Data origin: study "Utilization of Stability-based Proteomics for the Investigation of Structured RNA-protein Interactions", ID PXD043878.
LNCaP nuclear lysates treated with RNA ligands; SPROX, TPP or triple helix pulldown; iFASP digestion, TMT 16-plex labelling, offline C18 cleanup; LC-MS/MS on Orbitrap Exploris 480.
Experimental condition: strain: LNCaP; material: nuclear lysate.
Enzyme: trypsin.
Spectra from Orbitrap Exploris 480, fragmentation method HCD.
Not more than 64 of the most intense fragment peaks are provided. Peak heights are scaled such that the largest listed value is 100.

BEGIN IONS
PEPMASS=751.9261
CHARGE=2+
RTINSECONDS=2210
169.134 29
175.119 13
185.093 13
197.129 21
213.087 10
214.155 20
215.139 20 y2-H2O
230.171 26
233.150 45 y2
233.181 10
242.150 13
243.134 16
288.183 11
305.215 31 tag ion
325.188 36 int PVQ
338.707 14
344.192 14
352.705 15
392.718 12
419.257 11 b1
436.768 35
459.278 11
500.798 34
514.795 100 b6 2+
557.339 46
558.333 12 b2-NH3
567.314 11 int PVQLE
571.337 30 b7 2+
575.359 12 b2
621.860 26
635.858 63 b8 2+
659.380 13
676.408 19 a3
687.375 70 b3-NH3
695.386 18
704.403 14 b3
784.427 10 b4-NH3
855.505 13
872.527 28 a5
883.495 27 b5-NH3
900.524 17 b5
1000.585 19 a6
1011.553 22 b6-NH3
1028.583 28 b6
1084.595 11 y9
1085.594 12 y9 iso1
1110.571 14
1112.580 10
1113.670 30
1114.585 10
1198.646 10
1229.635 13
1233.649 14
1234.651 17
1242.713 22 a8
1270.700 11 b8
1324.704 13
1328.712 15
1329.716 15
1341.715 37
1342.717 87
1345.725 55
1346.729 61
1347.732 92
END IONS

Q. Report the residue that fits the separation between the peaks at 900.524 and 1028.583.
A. Delta = 128.059; match: glutamine (Q) (residue mass 128.059).

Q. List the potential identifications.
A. [TMTpro]-NREPVQLETL
Posterior probability: 99%

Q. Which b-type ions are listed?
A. b1, b2, b3, b5, b6, b7 and b8.

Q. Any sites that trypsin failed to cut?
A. 1, located after R2.

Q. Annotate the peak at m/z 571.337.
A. The peak at m/z 571.337 is b7 2+: the first 7 residues (NREPVQL), charge 2+.

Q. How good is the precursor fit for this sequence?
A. The theoretical m/z is 751.9285, which gives an error of -3.2 ppm.